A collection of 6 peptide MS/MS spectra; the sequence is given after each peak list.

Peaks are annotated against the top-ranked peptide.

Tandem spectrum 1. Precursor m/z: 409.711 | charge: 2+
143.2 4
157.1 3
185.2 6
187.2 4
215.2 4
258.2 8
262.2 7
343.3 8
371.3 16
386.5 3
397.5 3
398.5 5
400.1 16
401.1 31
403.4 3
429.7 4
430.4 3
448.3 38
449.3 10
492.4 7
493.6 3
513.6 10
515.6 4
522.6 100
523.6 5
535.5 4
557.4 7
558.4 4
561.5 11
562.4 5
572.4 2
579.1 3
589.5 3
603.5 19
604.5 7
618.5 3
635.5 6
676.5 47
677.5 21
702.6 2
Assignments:
m/z 143.2: b2
m/z 157.1: y1-H2O
m/z 258.2: b3
m/z 262.2: y2
m/z 343.3: a4
m/z 371.3: b4
m/z 401.1: p-H2O^2
m/z 430.4: y3-H2O
m/z 448.3: y3
m/z 449.3: y3 isotope
m/z 557.4: b5
m/z 561.5: y4
m/z 562.4: y4 isotope
m/z 676.5: y5
m/z 677.5: y5 isotope
Sequence: AADLWSR (fairly confident)
Chemical formula: C36H55N11O11 | Species: Selaginella moellendorffii

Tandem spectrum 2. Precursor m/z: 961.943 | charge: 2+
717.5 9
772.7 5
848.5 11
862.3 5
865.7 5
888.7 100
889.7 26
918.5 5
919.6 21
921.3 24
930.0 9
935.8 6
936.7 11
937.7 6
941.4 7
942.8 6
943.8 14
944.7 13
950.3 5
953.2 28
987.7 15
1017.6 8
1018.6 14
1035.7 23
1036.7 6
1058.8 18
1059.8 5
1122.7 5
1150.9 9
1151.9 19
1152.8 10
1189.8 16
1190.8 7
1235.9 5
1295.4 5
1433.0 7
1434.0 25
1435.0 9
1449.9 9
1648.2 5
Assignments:
m/z 717.5: b6-NH3
m/z 848.5: b7-NH3
m/z 865.7: b7
m/z 888.7: y8
m/z 889.7: y8 isotope
m/z 918.5: b8-H2O
m/z 919.6: b8-NH3
m/z 936.7: b8
m/z 937.7: b8 isotope
m/z 953.2: p-H2O^2
m/z 987.7: y9
m/z 1017.6: b9-H2O
m/z 1018.6: b9-NH3
m/z 1035.7: b9
m/z 1036.7: b9 isotope
m/z 1058.8: y10
m/z 1059.8: y10 isotope
m/z 1189.8: y11
m/z 1190.8: y11 isotope
m/z 1433.0: y13
Sequence: QM[Oxidation]SQGWMAVPLEDSATR (fairly confident)
Chemical formula: C80H127N23O28S2 | Species: Selaginella moellendorffii

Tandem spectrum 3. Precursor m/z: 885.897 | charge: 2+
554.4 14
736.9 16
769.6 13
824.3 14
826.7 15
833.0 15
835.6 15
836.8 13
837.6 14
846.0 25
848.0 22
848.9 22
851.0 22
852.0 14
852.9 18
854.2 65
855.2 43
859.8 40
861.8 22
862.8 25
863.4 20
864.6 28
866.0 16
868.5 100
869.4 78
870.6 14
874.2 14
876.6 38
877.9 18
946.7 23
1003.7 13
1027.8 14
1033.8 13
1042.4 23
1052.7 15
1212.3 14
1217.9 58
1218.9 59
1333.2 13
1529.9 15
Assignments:
m/z 554.4: b4
m/z 859.8: y8
m/z 876.6: p-H2O^2
m/z 946.7: y9
m/z 1033.8: y10
m/z 1217.9: y12
Sequence: M[Oxidation]YENPSSSTASDIQPK (fairly confident)
Chemical formula: C73H115N19O30S

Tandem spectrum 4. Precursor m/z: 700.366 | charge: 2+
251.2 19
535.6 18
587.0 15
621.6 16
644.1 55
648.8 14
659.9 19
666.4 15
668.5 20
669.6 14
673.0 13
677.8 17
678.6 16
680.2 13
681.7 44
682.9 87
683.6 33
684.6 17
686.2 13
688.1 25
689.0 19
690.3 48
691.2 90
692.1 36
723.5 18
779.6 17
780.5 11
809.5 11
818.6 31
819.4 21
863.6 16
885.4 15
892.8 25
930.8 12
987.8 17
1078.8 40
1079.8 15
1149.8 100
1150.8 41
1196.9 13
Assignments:
m/z 251.2: b2
m/z 621.6: b6
m/z 644.1: y12^2
m/z 666.4: y6
m/z 691.2: p-H2O^2
m/z 779.6: y7
m/z 863.6: b8
m/z 892.8: y8
m/z 1078.8: y10
m/z 1079.8: y10 isotope
m/z 1149.8: y11
m/z 1150.8: y11 isotope
m/z 1196.9: b11
Sequence: LHAGELLEFGEGK (confident)
Chemical formula: C63H98N16O20

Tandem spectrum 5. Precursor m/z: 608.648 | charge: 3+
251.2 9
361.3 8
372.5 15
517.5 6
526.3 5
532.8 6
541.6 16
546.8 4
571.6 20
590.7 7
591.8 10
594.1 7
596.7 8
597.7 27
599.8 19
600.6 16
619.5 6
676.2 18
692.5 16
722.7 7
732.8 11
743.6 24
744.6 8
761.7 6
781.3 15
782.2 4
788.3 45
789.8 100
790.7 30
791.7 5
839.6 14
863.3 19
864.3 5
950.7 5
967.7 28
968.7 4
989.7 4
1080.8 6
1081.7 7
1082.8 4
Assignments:
m/z 361.3: b3
m/z 372.5: y7^2
m/z 517.5: y5
m/z 541.6: b9^2
m/z 619.5: y11^2
m/z 676.2: y12^2
m/z 732.8: y13^2
m/z 743.6: y7
m/z 744.6: y7 isotope
m/z 789.8: y14^2
m/z 839.6: b15^2
m/z 863.3: y15^2
m/z 967.7: b8
m/z 968.7: b8 isotope
m/z 1081.7: b9
m/z 1082.8: b9 isotope
Sequence: VFNILHENNPELAGEK (confident)
Chemical formula: C81H126N22O26

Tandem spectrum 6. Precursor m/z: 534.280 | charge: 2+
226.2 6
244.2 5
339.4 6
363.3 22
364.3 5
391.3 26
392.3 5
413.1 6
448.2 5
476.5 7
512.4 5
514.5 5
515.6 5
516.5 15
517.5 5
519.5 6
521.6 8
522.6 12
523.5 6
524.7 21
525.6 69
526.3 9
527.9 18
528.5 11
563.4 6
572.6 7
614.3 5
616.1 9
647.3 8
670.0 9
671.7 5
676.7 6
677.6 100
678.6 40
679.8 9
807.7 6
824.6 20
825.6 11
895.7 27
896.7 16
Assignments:
m/z 226.2: b3-H2O
m/z 244.2: b3
m/z 339.4: y6^2
m/z 363.3: a4
m/z 391.3: b4
m/z 392.3: b4 isotope
m/z 413.1: y7^2
m/z 525.6: p-H2O^2
m/z 563.4: y5-NH3
m/z 677.6: y6
m/z 678.6: y6 isotope
m/z 807.7: y7-NH3
m/z 824.6: y7
m/z 825.6: y7 isotope
m/z 895.7: y8
m/z 896.7: y8 isotope
Sequence: ATAFPAFQSK (fairly confident)
Chemical formula: C50H74N12O14

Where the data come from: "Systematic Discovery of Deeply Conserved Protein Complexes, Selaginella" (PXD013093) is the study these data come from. Sample origin: Selaginella moellendorffii. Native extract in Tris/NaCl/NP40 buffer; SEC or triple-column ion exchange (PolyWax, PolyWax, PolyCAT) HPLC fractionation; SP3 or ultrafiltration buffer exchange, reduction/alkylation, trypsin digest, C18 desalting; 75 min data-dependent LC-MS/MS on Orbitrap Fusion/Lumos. The protein sample was treated with trypsin for digestion. MS instrument: Orbitrap Fusion Lumos. Fragment tolerance: 0.5 m/z.